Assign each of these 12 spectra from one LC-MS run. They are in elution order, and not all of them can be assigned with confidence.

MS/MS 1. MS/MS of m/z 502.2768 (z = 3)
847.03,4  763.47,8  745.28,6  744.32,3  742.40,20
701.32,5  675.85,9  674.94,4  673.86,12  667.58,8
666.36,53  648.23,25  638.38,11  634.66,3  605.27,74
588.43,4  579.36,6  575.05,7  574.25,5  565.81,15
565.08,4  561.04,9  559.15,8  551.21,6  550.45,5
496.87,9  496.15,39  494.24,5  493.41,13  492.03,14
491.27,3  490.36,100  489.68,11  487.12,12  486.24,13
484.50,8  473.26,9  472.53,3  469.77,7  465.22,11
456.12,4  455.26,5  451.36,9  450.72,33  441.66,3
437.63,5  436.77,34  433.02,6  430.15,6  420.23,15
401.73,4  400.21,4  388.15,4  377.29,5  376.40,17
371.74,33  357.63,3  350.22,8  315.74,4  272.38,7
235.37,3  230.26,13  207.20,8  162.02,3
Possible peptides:
1. (tmt)-VYSSPHDNK(tmt) (confident)
Modified residues: a TMT 6/10/11-plex tag on the N-terminus and a TMT 6/10/11-plex tag on K9
Calculated monoisotopic mass: 1503.8087 Da
Precursor error: -0.1 ppm
Residues whose order the peaks leave open: V1-S3
Peak assignments:
m/z 371.74: y(4)^2
m/z 376.40: y(1)
m/z 377.29: y(1) isotope
m/z 420.23: y(5)^2
m/z 450.72: b(6)^2
m/z 473.26: y(2)-NH3
m/z 490.36: y(2)
m/z 491.27: y(2) isotope
m/z 496.15: precursor-H2O^3
m/z 579.36: b(3)
m/z 605.27: y(3)
m/z 666.36: b(4)
m/z 742.40: y(4)
m/z 763.47: b(5)

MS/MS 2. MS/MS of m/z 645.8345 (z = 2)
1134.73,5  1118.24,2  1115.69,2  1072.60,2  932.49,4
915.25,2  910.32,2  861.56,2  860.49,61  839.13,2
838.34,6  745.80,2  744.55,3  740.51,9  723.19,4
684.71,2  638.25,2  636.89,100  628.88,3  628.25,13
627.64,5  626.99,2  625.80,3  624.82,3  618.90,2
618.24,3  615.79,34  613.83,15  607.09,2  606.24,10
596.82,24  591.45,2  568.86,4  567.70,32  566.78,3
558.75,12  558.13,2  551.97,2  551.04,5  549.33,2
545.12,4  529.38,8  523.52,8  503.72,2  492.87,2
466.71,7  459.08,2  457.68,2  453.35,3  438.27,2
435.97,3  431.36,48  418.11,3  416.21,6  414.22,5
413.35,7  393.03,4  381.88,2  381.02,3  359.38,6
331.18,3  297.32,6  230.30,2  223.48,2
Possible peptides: unidentified

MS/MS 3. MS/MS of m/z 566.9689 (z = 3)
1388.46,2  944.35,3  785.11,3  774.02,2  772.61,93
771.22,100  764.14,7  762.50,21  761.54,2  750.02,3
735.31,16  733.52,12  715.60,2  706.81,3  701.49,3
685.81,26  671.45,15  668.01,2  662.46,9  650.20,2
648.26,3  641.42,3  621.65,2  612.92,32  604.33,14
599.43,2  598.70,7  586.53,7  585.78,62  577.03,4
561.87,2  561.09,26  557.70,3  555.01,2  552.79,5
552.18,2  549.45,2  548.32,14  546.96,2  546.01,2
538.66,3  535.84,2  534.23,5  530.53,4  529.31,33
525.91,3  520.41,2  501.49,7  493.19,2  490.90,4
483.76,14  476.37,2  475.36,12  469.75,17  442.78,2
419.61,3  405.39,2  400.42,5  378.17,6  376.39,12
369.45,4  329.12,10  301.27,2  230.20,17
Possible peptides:
1. (tmt)-VAETANEEEVK(tmt) with a sodium ion in place of a proton (+21.982 Da); the site is not settled (fairly confident)
Peak assignments:
m/z 301.27: a(1)
m/z 329.12: b(1)
m/z 376.39: y(1)
m/z 400.42: b(2)
m/z 442.78: y(5)^2
m/z 475.36: y(2)
m/z 476.37: y(2) isotope
m/z 483.76: b(7)^2
m/z 529.31: b(3)
m/z 548.32: b(8)^2
m/z 561.09: precursor-H2O^3
m/z 585.78: y(8)^2
m/z 604.33: y(3)
m/z 612.92: b(9)^2
m/z 641.42: y(9)-H2O^2
m/z 650.20: y(9)^2
m/z 662.46: b(10)^2
m/z 685.81: y(10)^2
m/z 701.49: b(5)
m/z 733.52: y(4)

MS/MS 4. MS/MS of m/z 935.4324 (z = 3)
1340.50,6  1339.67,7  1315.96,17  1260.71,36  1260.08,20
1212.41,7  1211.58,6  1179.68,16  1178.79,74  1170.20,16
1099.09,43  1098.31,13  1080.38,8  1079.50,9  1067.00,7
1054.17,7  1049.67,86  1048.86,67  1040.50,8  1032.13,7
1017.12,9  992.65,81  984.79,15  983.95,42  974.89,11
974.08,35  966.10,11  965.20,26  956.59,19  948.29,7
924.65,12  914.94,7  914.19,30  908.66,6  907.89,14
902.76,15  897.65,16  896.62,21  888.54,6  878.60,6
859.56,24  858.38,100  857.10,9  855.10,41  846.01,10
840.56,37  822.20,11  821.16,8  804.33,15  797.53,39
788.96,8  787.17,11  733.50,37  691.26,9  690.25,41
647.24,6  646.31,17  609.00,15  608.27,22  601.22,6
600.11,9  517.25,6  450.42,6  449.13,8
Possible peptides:
1. NGNYC(cam)VLQM(ox)DQSYK(tmt)PDENEVR (confident)
Modified residues: carbamidomethylation on C5, oxidation on M9 and a TMT 6/10/11-plex tag on K14
Calculated monoisotopic mass: 2803.2744 Da
Precursor error: +0.3 ppm
Residues whose order the peaks leave open: N1-G2, C5-V6, Q8-M9, S12-Y13, P15-D16, N18-V20
Peak assignments:
m/z 449.13: b(4)
m/z 517.25: y(4)
m/z 608.27: y(8)^2
m/z 646.31: y(5)
m/z 647.24: y(5) isotope
m/z 690.25: b(6)-H2O or y(9)^2
m/z 733.50: y(10)^2
m/z 797.53: y(11)^2
m/z 804.33: b(7)-NH3
m/z 840.56: y(18)^3
m/z 846.01: y(12)-H2O^2
m/z 855.10: y(12)^2
m/z 858.38: y(7)
m/z 859.56: y(7) isotope
m/z 878.60: y(19)^3
m/z 965.20: b(14)-H2O^2
m/z 974.08: b(14)^2
m/z 992.65: y(14)^2
m/z 1048.86: y(15)^2
m/z 1079.50: b(9)-NH3
m/z 1178.79: y(17)^2
m/z 1211.58: b(10)
m/z 1260.08: y(18)^2
m/z 1315.96: b(20)^2
m/z 1339.67: b(11)
m/z 1340.50: b(11) isotope

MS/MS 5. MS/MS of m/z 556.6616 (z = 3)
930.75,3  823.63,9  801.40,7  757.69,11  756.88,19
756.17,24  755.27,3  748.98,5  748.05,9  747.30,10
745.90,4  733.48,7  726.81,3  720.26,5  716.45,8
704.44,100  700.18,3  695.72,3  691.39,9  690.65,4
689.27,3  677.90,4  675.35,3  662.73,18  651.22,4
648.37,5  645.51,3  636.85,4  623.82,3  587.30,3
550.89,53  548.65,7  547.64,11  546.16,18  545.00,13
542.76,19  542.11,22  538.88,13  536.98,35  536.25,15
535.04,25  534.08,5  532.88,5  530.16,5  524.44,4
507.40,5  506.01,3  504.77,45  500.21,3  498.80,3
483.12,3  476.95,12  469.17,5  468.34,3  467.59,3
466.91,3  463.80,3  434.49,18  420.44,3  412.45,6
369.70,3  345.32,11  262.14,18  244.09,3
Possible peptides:
1. (tmt)-K(tmt)EELTLEGIR plus a sodium ion in place of a proton (+21.982 Da), site not determined (fairly confident)
Peak assignments:
m/z 345.32: y(3)
m/z 412.45: y(7)^2
m/z 476.95: y(8)^2
m/z 550.89: precursor-H2O^3
m/z 662.73: b(7)^2
m/z 691.39: b(8)^2
m/z 716.45: b(2)
m/z 823.63: y(7)

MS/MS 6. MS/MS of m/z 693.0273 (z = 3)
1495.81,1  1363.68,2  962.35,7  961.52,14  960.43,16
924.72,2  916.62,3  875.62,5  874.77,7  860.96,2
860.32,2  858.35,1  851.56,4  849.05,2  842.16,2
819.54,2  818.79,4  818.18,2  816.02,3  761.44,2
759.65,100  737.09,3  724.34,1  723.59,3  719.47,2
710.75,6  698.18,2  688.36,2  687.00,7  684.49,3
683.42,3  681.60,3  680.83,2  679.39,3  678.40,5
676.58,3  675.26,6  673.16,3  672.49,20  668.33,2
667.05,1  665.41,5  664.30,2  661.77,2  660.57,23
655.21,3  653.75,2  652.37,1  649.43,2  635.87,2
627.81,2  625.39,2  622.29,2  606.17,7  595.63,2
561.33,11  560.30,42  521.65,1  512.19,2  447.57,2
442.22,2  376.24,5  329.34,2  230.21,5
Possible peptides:
1. (tmt)-VLYAYGYYTGDPSK(tmt) plus a sodium ion in place of a proton (+21.982 Da), site not determined (tentative)
Peak assignments:
m/z 376.24: y(1)
m/z 442.22: b(2)
m/z 560.30: y(3)
m/z 561.33: y(3) isotope
m/z 676.58: b(4)
m/z 737.09: y(11)^2
m/z 759.65: b(11)^2
m/z 851.56: b(13)^2

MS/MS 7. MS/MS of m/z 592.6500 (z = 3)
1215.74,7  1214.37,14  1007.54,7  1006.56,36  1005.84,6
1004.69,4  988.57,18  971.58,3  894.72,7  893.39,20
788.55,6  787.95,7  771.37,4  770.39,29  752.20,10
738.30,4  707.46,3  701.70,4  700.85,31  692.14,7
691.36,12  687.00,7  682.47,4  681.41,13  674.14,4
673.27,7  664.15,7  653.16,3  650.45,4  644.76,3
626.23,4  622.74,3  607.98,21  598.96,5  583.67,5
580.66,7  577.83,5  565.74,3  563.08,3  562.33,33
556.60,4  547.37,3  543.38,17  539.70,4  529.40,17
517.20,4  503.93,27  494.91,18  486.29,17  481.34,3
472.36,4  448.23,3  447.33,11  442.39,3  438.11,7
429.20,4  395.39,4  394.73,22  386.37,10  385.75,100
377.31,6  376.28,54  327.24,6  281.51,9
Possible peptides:
1. (tmt)-FASENDLPE(-h2o)WK(tmt) (tentative)
2. (tmt)-FASEND(-h2o)LPEWK(tmt) (doubtful)
Peak assignments for the leading candidate:
m/z 281.51: y(2)^2
m/z 376.28: y(1)
m/z 385.75: y(4)^2
m/z 442.39: y(5)^2
m/z 447.33: b(6)^2
m/z 494.91: b(7)-H2O^2
m/z 503.93: b(7)^2
m/z 543.38: b(8)-H2O^2
m/z 562.33: y(2)
m/z 607.98: b(9)^2
m/z 673.27: y(3)
m/z 674.14: y(3) isotope
m/z 691.36: y(10)-H2O^2
m/z 700.85: b(10)^2 or y(10)^2
m/z 770.39: y(4)
m/z 771.37: y(4) isotope
m/z 893.39: b(6)
m/z 1006.56: b(7)
m/z 1007.54: b(7) isotope

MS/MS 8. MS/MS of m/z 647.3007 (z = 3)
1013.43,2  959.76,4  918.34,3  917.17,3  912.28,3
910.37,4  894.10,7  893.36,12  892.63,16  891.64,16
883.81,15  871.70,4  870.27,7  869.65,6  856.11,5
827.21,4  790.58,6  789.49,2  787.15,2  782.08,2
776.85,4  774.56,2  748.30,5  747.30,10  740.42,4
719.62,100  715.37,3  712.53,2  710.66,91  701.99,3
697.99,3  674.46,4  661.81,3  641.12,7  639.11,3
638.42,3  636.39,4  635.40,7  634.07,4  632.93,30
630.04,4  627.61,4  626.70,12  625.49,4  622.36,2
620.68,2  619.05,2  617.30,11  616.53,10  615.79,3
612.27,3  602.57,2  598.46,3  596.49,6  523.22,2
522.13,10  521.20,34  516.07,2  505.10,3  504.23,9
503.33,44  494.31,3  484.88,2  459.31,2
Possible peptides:
1. (tmt)-GTDIMYTGTLDC(cam)WR plus a sodium ion in place of a proton (+21.982 Da), site not determined (fairly confident)
Peak assignments:
m/z 503.33: b(3)
m/z 504.23: b(3) isotope
m/z 521.20: y(3)
m/z 522.13: y(3) isotope
m/z 616.53: b(4)
m/z 632.93: b(10)-H2O^2
m/z 710.66: b(11)^2
m/z 719.62: y(11)^2
m/z 747.30: b(5)
m/z 748.30: b(5) isotope
m/z 883.81: b(13)^2
m/z 910.37: b(6)

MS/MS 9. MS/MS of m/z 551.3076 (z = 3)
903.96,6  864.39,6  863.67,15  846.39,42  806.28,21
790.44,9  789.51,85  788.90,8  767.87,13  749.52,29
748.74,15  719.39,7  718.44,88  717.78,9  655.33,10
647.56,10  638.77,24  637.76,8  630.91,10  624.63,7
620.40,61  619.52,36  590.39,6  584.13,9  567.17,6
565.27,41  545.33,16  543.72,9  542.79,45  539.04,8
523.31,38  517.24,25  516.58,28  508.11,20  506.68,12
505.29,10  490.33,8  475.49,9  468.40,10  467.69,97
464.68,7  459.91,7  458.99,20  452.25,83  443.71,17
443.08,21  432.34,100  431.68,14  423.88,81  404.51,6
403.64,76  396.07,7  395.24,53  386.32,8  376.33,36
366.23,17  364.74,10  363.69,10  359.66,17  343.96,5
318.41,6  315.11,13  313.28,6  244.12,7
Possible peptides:
1. (tmt)-EFLVAGGED(-h2o)FK(tmt) (fairly confident)
Modified residues: a TMT 6/10/11-plex tag on the N-terminus, dehydration on D9 and a TMT 6/10/11-plex tag on K11
Calculated monoisotopic mass: 1650.9023 Da
Precursor error: -0.8 ppm
Residues whose order the peaks leave open: F2-L3
Peak assignments:
m/z 376.33: y(1)
m/z 386.32: b(5)-H2O^2
m/z 395.24: b(5)^2
m/z 403.64: y(5)^2
m/z 423.88: b(6)^2
m/z 432.34: y(6)^2
m/z 452.25: b(7)^2
m/z 467.69: y(7)^2
m/z 505.29: y(2)-H2O
m/z 517.24: y(8)^2 or b(8)^2
m/z 523.31: y(2)
m/z 565.27: b(9)^2
m/z 619.52: b(3)
m/z 620.40: y(3)
m/z 647.56: y(10)^2
m/z 718.44: b(4)
m/z 719.39: b(4) isotope
m/z 749.52: y(4)
m/z 789.51: b(5)
m/z 790.44: b(5) isotope
m/z 806.28: y(5)
m/z 846.39: b(6)
m/z 863.67: y(6)

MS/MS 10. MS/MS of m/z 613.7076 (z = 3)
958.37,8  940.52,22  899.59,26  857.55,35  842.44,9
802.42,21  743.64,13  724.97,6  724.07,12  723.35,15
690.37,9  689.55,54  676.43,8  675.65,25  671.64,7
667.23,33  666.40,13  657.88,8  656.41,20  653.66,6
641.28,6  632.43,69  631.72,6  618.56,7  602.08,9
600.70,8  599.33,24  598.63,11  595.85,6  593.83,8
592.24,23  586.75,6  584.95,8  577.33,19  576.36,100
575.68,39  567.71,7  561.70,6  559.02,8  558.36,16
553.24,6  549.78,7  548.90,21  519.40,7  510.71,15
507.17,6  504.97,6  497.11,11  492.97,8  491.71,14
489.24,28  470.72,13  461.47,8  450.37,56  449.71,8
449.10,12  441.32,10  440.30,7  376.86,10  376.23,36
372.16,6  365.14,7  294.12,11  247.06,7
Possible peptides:
1. (tmt)-ALNQSNT(-h2o)PLLSLK(tmt) (fairly confident)
Modified residues: a TMT 6/10/11-plex tag on the N-terminus, dehydration on T7 and a TMT 6/10/11-plex tag on K13
Calculated monoisotopic mass: 1838.1031 Da
Precursor error: -1.2 ppm
Residues whose order the peaks leave open: A1-Q4
Peak assignments:
m/z 376.23: y(1)
m/z 450.37: y(6)^2
m/z 470.72: b(7)^2
m/z 489.24: y(2)
m/z 491.71: y(7)^2
m/z 519.40: b(8)^2
m/z 548.90: y(8)^2
m/z 558.36: y(3)-H2O
m/z 575.68: b(9)^2
m/z 576.36: y(3)
m/z 577.33: y(3) isotope
m/z 592.24: y(9)^2
m/z 632.43: b(10)^2
m/z 656.41: b(4) or y(10)^2
m/z 667.23: b(11)-H2O^2
m/z 689.55: y(4)
m/z 690.37: y(4) isotope
m/z 802.42: y(5)
m/z 857.55: b(6)
m/z 899.59: y(6)
m/z 940.52: b(7)

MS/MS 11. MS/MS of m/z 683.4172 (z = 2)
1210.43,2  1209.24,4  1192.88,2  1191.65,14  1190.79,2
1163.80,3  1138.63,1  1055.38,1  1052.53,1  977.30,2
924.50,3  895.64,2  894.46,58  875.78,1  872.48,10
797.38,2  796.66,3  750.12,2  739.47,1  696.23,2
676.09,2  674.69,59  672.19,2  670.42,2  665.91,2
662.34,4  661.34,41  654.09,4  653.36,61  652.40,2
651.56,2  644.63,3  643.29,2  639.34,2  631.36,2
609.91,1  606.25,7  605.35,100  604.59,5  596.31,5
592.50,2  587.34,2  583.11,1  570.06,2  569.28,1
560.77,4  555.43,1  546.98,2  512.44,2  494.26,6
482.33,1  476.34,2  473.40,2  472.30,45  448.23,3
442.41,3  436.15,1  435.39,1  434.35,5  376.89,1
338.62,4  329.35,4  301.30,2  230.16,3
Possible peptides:
1. (tmt)-VLITTDLLAR with a sodium ion in place of a proton (+21.982 Da); the site is not settled (fairly confident)
Peak assignments:
m/z 329.35: b(1)
m/z 442.41: b(2)
m/z 472.30: y(4)
m/z 473.40: y(4) isotope
m/z 674.69: precursor-H2O^2
m/z 894.46: b(6)
m/z 895.64: b(6) isotope
m/z 924.50: y(8)
m/z 1163.80: a(9)
m/z 1191.65: b(9)

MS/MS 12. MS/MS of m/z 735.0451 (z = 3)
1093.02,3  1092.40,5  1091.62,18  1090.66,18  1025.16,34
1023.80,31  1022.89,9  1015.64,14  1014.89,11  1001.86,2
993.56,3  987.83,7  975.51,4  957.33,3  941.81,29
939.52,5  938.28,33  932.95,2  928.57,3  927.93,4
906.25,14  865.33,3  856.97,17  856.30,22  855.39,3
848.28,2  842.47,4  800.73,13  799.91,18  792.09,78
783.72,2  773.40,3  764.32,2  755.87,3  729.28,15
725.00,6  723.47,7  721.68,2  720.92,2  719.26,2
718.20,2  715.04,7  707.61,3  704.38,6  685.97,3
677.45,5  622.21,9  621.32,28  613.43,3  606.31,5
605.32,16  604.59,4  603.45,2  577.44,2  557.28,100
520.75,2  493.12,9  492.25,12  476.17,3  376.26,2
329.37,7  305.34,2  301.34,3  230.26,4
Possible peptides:
1. (tmt)-VFEVSLADLQNDEVAFR + a sodium ion in place of a proton (+21.982 Da) (site open) (fairly confident)
Peak assignments:
m/z 329.37: b(1)
m/z 476.17: b(2)
m/z 492.25: y(4)
m/z 557.28: b(8)^2
m/z 605.32: b(3)
m/z 606.31: b(3) isotope
m/z 613.43: b(9)^2
m/z 621.32: y(5)
m/z 622.21: y(5) isotope
m/z 677.45: b(10)^2
m/z 704.38: b(4)
m/z 729.28: precursor-H2O^3
m/z 773.40: b(5)-H2O
m/z 792.09: b(12)^2
m/z 799.91: y(14)^2
m/z 856.30: b(13)^2
m/z 906.25: b(14)^2
m/z 938.28: y(16)^2
m/z 941.81: b(15)^2
m/z 975.51: b(7)
m/z 1014.89: b(16)^2

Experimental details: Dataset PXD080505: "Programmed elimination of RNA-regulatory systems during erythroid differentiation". The study's record names Homo sapiens and Mus musculus. Experimental condition: material: sorted blood reticulocytes; method: TMT multiplexed, SPS-MS3 with FAIMS; fraction: BPRP fraction 05. For digestion, trypsin was used. Fragmentation used: CID. The fragment scans are low resolution (about ±0.5 m/z).